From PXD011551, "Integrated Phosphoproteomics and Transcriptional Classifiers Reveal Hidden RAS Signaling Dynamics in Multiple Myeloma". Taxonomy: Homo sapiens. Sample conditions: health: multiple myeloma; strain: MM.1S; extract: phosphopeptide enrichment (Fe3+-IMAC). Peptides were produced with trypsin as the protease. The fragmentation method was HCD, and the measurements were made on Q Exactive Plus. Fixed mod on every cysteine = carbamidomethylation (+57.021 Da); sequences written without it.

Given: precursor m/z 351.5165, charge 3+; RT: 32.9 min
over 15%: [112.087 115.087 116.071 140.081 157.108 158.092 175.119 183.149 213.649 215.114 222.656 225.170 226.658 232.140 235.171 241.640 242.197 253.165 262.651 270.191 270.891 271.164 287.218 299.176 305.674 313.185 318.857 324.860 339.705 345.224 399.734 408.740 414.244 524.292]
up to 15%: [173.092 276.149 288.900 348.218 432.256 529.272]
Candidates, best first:
- RLRDS(+79.97)LGR (99%)
PTMs: phosphorylation on S5
Precursor error: -1.1 ppm
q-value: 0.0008
Protein match: Complex I assembly factor ACAD9, mitochondrial (ACAD9, Q9H845)
Protein's organism: Homo sapiens
Residues whose order the peaks leave open: R1-L2
Labelled peaks: 175.119 -> y1, 232.140 -> y2, 345.224 -> y3, 270.191 -> b2, 213.649 -> b3++, 271.164 -> b4++, 157.108 -> y1-H2O, 158.092 -> y1-NH3, 215.114 -> y2-NH3, 414.244 -> y4-H3PO4, 529.272 -> y5-H3PO4, 399.734 -> y7-H3PO4++, 253.165 -> b2-NH3, 524.292 -> b4-NH3, 262.651 -> b4-NH3++, 305.674 -> b5-H3PO4++, 242.197 -> a2, 318.857 -> prec-H3PO4+++, 112.087 -> Imm-R-NH3